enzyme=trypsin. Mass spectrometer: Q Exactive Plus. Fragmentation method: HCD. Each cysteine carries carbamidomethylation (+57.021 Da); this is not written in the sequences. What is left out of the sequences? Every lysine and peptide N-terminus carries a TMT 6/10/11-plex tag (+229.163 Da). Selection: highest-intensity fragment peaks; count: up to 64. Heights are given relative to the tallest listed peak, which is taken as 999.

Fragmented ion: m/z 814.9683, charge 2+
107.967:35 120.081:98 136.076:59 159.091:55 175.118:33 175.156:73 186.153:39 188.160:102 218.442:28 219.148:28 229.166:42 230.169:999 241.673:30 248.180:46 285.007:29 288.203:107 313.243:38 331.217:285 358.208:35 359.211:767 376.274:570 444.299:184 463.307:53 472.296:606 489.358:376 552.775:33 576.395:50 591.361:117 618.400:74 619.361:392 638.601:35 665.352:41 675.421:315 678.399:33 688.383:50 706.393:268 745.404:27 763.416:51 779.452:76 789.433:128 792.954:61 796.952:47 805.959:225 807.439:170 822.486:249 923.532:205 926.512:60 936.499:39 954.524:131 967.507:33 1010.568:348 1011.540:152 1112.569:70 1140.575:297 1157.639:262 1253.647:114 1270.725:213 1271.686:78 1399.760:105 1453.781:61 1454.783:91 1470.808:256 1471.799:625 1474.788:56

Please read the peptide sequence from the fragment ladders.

Charge 2+ and m/z 814.9683 put the neutral mass of the precursor at 1627.922 Da.

With water plus a proton (19.018) as the starting point, the y ladder from the C-terminus reads:
y1 376.274: +357.256 = K(+229.16)
y2 489.358: +113.084 = L/I
y3 618.400: +129.042 = E
y4 675.421: +57.021 = G
y5 822.486: +147.065 = F
y6 923.532: +101.046 = T
y7 1010.568: +87.036 = S
y8 1157.639: +147.071 = F
y9 1270.725: +113.086 = L/I
From: last y ion; to: whole peptide (MH+); difference: 358.20 = E with the terminal +229.16

Take a proton (1.007) as the start and read the b series from the N-terminus:
b1 359.211: +358.204 = E with the terminal +229.16
b2 472.296: +113.085 = L/I
b3 619.361: +147.065 = F
b4 706.393: +87.032 = S
b5 807.439: +101.046 = T
b6 954.524: +147.085 = F
b7 1011.540: +57.016 = G
b8 1140.575: +129.035 = E
b9 1253.647: +113.072 = L/I
Going from the last b ion to the whole peptide (MH+ minus water): 357.27 = K(+229.16)

The matched peptide is ELFSTFGELK, calculated mass 1627.923 Da. Note that the steps do not separate L from I.

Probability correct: 0.99
Labelled peaks: 120.08 = imm F; 230.17 = tag ion; 331.22 = a1; 359.21 = b1; 376.27 = y1; 444.30 = a2; 472.30 = b2; 489.36 = y2; 591.36 = a3; 618.40 = y3; 619.36 = b3; 675.42 = y4; 678.40 = a4; 688.38 = b4-H2O; 706.39 = b4; 779.45 = a5; 789.43 = b5-H2O; 805.96 = precursor-H2O++; 807.44 = b5; 822.49 = y5; 923.53 = y6; 926.51 = a6; 936.50 = b6-H2O; 954.52 = b6; 1010.57 = y7; 1011.54 = b7; 1140.58 = b8; 1157.64 = y8; 1253.65 = b9; 1270.73 = y9